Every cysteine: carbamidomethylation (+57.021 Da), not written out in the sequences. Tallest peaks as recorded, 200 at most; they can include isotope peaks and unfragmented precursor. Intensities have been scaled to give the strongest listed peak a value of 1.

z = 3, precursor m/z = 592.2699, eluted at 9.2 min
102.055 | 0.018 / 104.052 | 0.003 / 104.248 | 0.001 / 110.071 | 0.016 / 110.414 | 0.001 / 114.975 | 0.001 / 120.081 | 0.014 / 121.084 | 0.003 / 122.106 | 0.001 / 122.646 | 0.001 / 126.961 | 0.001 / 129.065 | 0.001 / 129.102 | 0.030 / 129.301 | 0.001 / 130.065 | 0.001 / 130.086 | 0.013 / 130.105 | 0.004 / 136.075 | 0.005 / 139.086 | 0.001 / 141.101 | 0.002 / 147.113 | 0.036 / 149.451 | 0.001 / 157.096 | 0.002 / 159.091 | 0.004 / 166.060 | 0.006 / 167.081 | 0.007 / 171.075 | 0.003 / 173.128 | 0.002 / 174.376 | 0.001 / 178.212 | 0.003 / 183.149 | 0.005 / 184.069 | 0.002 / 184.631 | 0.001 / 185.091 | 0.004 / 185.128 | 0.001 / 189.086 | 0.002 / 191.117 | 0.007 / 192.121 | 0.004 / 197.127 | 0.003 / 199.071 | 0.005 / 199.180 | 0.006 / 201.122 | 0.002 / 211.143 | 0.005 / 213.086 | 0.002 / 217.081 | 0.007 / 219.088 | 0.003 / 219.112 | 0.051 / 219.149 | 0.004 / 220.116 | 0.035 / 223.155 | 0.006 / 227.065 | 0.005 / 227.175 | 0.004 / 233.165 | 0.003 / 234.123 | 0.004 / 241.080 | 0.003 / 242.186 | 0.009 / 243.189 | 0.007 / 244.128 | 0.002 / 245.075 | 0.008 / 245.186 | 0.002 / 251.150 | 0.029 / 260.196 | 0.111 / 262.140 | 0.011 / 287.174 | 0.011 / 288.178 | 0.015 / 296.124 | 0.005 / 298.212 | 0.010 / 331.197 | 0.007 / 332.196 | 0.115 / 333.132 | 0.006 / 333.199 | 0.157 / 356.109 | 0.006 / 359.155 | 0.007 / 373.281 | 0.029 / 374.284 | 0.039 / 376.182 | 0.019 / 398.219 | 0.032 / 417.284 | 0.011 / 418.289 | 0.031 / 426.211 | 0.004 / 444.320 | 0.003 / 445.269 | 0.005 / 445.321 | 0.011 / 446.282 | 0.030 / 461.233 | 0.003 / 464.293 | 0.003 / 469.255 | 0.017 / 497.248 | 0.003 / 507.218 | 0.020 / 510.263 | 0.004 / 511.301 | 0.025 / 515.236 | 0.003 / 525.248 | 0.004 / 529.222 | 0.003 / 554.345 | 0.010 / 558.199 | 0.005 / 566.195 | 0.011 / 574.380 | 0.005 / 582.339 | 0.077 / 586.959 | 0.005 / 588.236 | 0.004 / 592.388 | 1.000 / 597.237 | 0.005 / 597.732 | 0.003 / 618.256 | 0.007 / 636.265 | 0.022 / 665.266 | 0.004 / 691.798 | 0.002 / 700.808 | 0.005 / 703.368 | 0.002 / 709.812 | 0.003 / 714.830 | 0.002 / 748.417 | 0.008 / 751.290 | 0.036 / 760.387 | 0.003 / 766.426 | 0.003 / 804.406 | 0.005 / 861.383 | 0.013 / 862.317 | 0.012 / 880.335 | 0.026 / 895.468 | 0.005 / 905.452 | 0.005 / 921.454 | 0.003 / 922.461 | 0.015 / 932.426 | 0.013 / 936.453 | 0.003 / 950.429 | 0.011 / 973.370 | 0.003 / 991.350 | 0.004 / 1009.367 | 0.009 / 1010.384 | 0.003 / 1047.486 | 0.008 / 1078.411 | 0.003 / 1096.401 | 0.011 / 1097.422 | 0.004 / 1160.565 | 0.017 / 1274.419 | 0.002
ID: LHFLAPSEEDEMNDK 99%
Formula: C76H115N19O28S
Calculated monoisotopic mass: 1773.7880 Da
Precursor mass error: -0.1 ppm
Explained intensity: 26%
Bond coverage: 13 of 14
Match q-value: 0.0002
Peak annotations: immonium E at 102.055, immonium M at 104.052, immonium H at 110.071, immonium F at 120.081, immonium F 13C at 121.084, y1-H2O at 129.102, y1-NH3 at 130.086, y1 at 147.113, a2 at 223.155, y2-H2O at 244.128, b2 at 251.150, y2 at 262.140, b6-H2O++ at 331.197, internal FLA at 332.196, y3-NH3 at 359.155, y3 at 376.182, b3 at 398.219, internal HFLA at 469.255, y4 at 507.218, b4 at 511.301, a5 at 554.345, b5 at 582.339, y10-H2O++ at 588.236, y10++ at 597.237, y5-H2O at 618.256, y5 at 636.265, b7-H2O at 748.417, y6 at 751.290, b7 at 766.426, y7-H2O at 862.317, y7 at 880.335, b8 at 895.468, y8 at 1009.367, y9-H2O at 1078.411, y9 at 1096.401

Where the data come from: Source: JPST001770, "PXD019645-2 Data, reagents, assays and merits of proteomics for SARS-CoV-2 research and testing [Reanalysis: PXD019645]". Cleaved with trypsin. MS instrument: Orbitrap Fusion Lumos.